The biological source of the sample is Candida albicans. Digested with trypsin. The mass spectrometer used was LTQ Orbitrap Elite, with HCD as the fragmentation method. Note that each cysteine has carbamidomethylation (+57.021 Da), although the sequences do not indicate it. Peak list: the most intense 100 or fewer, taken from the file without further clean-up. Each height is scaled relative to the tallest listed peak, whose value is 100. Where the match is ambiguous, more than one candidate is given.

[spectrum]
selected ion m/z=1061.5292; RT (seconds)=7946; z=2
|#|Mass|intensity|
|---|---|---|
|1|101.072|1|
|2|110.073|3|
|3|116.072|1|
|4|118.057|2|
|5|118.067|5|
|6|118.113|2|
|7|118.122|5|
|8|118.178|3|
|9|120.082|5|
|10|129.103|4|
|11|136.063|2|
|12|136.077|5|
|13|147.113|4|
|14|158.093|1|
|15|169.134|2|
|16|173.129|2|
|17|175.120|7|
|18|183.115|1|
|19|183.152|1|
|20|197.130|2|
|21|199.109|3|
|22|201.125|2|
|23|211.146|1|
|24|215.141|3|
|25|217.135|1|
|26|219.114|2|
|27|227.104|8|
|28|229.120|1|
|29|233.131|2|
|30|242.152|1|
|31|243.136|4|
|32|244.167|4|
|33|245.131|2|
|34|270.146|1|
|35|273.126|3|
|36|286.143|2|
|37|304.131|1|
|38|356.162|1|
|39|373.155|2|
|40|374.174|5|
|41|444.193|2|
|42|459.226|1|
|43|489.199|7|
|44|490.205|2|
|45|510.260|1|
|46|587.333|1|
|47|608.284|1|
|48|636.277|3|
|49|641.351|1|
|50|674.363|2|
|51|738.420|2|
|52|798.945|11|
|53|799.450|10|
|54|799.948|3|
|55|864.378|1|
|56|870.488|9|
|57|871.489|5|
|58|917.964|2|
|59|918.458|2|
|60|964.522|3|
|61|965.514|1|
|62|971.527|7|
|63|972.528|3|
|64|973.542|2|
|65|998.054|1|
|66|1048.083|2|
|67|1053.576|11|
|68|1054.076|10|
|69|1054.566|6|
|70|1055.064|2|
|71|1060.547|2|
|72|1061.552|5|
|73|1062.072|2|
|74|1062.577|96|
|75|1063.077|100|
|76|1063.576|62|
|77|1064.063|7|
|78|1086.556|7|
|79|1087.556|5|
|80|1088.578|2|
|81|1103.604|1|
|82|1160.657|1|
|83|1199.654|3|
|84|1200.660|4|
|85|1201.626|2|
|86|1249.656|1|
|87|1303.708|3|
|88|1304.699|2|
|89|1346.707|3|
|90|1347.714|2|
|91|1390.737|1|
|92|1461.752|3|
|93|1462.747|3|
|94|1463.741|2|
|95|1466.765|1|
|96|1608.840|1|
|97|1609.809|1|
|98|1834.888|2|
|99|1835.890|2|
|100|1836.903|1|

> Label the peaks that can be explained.
- 175.120: y1 +R
- 587.333: y7
- 674.363: y8 +S
- 870.488: y10 +PV
- 971.527: y11 +T
- 1086.556: y12 +D
- 1199.654: y13 +I
- 1346.707: y14 +F
- 1461.752: y15 +D
- 1608.840: y16 +F
- 1834.888: y18 +PE
- 917.964: y18^2
- 158.093: y1-17
- 270.146: b3-18
- 356.162: int. PEF-18
- 374.174: int. PEF
- 489.199: int. PEFD
- 120.082: imm F
- 490.205: int. PEFD 13C
- 871.489: y10 13C
- 918.458: y18^2 13C
- 972.528: y11 13C
- 1087.556: y12 13C
- 1200.660: y13 13C
- 1347.714: y14 13C
- 1462.747: y15 13C
- 1463.741: y15 13C2
- 1835.890: y18 13C
- 1836.903: y18 13C2

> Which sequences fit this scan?
SSIPEFDFIDTPVSGGVAGAR (confident)

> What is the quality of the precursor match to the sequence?
m/z calculated: 1061.5262. Resulting error: +2.8 ppm.

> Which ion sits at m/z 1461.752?
You are looking at y15 at m/z 1461.752, which corresponds to the last 15 residues (DFIDTPVSGGVAGAR), charge 1+.

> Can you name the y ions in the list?
y1, y7, y8, y10, y11, y12, y13, y14, y15, y16 and y18.

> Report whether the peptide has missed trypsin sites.
None were missed.